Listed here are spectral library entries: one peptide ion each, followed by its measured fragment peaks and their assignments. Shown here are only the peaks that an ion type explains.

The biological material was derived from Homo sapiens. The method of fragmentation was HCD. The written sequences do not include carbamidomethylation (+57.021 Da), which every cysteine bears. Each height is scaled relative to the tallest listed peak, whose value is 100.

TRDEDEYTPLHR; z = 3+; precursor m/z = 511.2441
mz[522.32] = 100 y4
mz[136.08] = 39 imm. Y
mz[746.30] = 38 b6
mz[909.36] = 25 b7
mz[617.25] = 18 b5
mz[623.36] = 17 y5
mz[175.12] = 13 y1
mz[312.18] = 12 y2
mz[425.26] = 9 y3
mz[1010.40] = 7 b8
mz[261.66] = 6 y4++
mz[992.39] = 4 b8-H2O
mz[110.07] = 4 imm. H
mz[265.12] = 4 internal YT
mz[245.08] = 3 internal DE
mz[786.43] = 3 y6
mz[183.15] = 3 internal PL-CO
mz[505.71] = 3 b8++
mz[881.36] = 3 a7
mz[237.12] = 2 internal YT-CO
mz[502.23] = 2 b4
mz[718.30] = 1 a6
mz[241.13] = 1 b2-NH3
mz[505.29] = 1 y4-NH3
mz[373.18] = 1 b3
mz[211.14] = 1 internal PL
mz[247.11] = 1 internal YT-H2O
Assignment confidence: near certain

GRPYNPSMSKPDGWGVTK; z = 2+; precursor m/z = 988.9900
mz[979.98] = 100 precursor-H2O++
mz[1118.55] = 94 b10
mz[647.35] = 93 y6
mz[859.43] = 83 y8
mz[1330.63] = 81 b12
mz[865.41] = 48 b16++
mz[588.29] = 44 b5
mz[404.25] = 43 y4
mz[915.94] = 40 b17++
mz[903.42] = 26 b8
mz[197.10] = 26 b2-NH3
mz[1389.68] = 25 y13
mz[214.13] = 25 b2
mz[248.16] = 18 y2
mz[1573.71] = 18 b14
mz[856.41] = 17 b16-H2O++
mz[1763.83] = 17 y16
mz[907.43] = 15 b17-NH3++
mz[590.33] = 13 y5
mz[1387.64] = 10 b13
mz[875.42] = 7 a8
mz[1369.64] = 7 b13-H2O
mz[815.88] = 7 b15++
mz[841.42] = 7 y8-H2O
mz[906.94] = 6 b17-H2O++
mz[129.10] = 6 y1-H2O
mz[1074.56] = 6 y10
mz[375.17] = 6 internal PYN
mz[685.34] = 6 b6
mz[147.11] = 6 y1
Assignment confidence: near certain

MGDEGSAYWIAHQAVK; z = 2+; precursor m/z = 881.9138
mz[653.37] = 100 y6
mz[952.53] = 96 y8
mz[1115.60] = 70 y9
mz[766.46] = 67 y7
mz[582.33] = 66 y5
mz[304.10] = 52 b3
mz[1330.69] = 39 y12
mz[1186.63] = 36 y10
mz[445.28] = 33 y4
mz[302.10] = 29 internal GDE
mz[147.11] = 25 y1
mz[1273.67] = 21 y11
mz[337.16] = 18 internal AHQ
mz[246.18] = 17 y2
mz[245.08] = 17 internal DE
mz[317.22] = 17 y3
mz[428.25] = 17 y4-NH3
mz[433.14] = 16 b4
mz[408.20] = 15 internal AHQA
mz[266.12] = 14 internal HQ
mz[630.22] = 14 b7-H2O
mz[436.23] = 13 internal HQAV
mz[648.23] = 12 b7
mz[811.29] = 12 b8
mz[189.07] = 12 b2
mz[427.27] = 12 y4-H2O
mz[816.39] = 12 y15++
mz[405.14] = 12 a4
mz[130.09] = 11 y1-NH3
mz[730.37] = 11 y13++
mz[136.08] = 11 imm. Y
mz[873.41] = 11 precursor-NH3++
mz[559.18] = 11 b6-H2O
mz[129.10] = 10 y1-H2O
mz[793.28] = 10 b8-H2O
mz[359.12] = 10 internal GDEG
mz[787.88] = 9 y14++
mz[872.91] = 9 precursor-H2O++
mz[173.06] = 9 internal GD
mz[187.07] = 9 internal EG
mz[159.09] = 8 imm. W
mz[997.37] = 8 b9
mz[209.10] = 8 internal AH
mz[110.07] = 7 imm. H
mz[1110.46] = 7 b10
Assignment confidence: near certain

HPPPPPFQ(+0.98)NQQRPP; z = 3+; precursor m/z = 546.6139
mz[263.64] = 100 b5++
mz[110.07] = 80 imm. H
mz[429.23] = 75 b4
mz[215.12] = 58 b4++
mz[497.29] = 44 y4
mz[739.39] = 37 y6
mz[213.12] = 35 y2
mz[332.17] = 33 b3
mz[120.08] = 33 imm. F
mz[314.16] = 31 b3-H2O
mz[868.43] = 31 y7
mz[235.12] = 29 b2
mz[101.07] = 28 imm. Q
mz[851.41] = 22 y7-NH3
mz[625.35] = 18 y5
mz[312.17] = 16 b6++
mz[608.32] = 14 y5-NH3
mz[369.23] = 13 y3
mz[1112.55] = 8 y9
Assignment confidence: very likely
Runners-up: HPPPPPFQN(+0.98)QQRPP - long shot

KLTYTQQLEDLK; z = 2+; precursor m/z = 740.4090
mz[129.10] = 100 y1-H2O
mz[260.20] = 31 y2
mz[1238.63] = 30 y10
mz[147.11] = 28 y1
mz[974.52] = 19 y8
mz[242.19] = 17 b2
mz[1220.61] = 17 b10
mz[130.09] = 16 y1-NH3
mz[1137.58] = 14 y9
mz[617.35] = 13 y5
mz[375.22] = 12 y3
mz[504.27] = 11 y4
mz[1351.71] = 11 y11
mz[101.11] = 9 a1
mz[745.41] = 8 y6
mz[136.08] = 8 imm. Y
mz[237.12] = 8 internal TY-CO
mz[224.18] = 7 b2-H2O
mz[343.23] = 6 b3
mz[856.44] = 6 y7-NH3
mz[863.46] = 6 b7
mz[265.12] = 6 internal TY
mz[873.47] = 5 y7
mz[486.22] = 5 internal QLED
mz[225.16] = 5 b2-NH3
mz[358.17] = 5 internal TQQ
mz[976.55] = 5 b8
mz[230.11] = 4 internal TQ
mz[101.07] = 4 imm. Q
mz[214.19] = 4 a2
mz[506.30] = 4 b4
mz[731.90] = 4 precursor-H2O++ isotope
mz[257.12] = 4 internal QQ
mz[215.14] = 3 internal LT
mz[735.41] = 3 b6
mz[478.30] = 3 a4
mz[731.40] = 3 precursor-H2O++
mz[1333.69] = 3 b11
Assignment confidence: near certain